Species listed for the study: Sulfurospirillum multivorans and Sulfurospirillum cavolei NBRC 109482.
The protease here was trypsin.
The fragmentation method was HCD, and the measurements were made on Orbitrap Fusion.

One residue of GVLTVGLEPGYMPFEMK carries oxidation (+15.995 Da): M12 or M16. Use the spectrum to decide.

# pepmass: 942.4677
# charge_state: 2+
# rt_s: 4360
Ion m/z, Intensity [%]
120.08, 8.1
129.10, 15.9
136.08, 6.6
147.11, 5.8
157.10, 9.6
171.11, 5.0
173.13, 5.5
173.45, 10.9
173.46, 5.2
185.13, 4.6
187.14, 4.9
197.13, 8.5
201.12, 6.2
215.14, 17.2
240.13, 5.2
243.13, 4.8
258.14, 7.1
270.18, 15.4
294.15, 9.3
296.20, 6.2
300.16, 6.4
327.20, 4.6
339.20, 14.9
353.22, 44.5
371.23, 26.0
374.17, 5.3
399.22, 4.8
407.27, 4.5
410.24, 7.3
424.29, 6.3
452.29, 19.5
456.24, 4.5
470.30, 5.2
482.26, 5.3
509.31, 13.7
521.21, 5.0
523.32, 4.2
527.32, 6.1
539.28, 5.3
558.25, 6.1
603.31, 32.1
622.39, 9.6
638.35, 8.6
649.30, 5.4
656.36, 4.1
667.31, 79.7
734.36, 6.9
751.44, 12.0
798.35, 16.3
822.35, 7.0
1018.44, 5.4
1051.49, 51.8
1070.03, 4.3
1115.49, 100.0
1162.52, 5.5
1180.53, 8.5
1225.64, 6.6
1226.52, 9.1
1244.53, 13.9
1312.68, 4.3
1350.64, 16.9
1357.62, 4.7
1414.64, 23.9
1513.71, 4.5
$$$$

y2 at 294.15 and y5 at 667.31 will fit M16 but will not fit M12. The modification is placed on M16, which gives GVLTVGLEPGYMPFEM(+15.99)K.

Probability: 99%
Fragment ions: 1115.49 -> y9 | 667.31 -> y5 | 1051.49 -> y9-CH4SO | 353.22 -> b4-H2O | 603.31 -> y5-CH4SO | 371.23 -> b4 | 1414.64 -> y12 | 452.29 -> b5-H2O | 215.14 -> internal LT | 1350.64 -> y12-CH4SO | 798.35 -> y6 | 129.10 -> a2 | 270.18 -> b3 | 1244.53 -> y10 | 509.31 -> b6-H2O | 751.44 -> b8-H2O | 157.10 -> b2 | 622.39 -> b7-H2O | 294.15 -> y2 | 1226.52 -> y10-H2O | 1180.53 -> y10-CH4SO | 197.13 -> internal LT-H2O | 120.08 -> F immonium | 258.14 -> internal TVG | 734.36 -> y6-CH4SO | 136.08 -> Y immonium | 300.16 -> internal GLE | 201.12 -> internal TV | 527.32 -> b6 | 558.25 -> y9++ | 147.11 -> y1 | 173.13 -> internal TV-CO | 649.30 -> y5-H2O | 1018.44 -> y8 | 374.17 -> internal PFE | 240.13 -> internal TVG-H2O | 470.30 -> b5 | 521.21 -> internal PFEM(+15.99) | 171.11 -> internal GL | 187.14 -> internal LT-CO | 243.13 -> internal LE | 399.22 -> internal VGLE | 1357.62 -> y11 | 1513.71 -> y13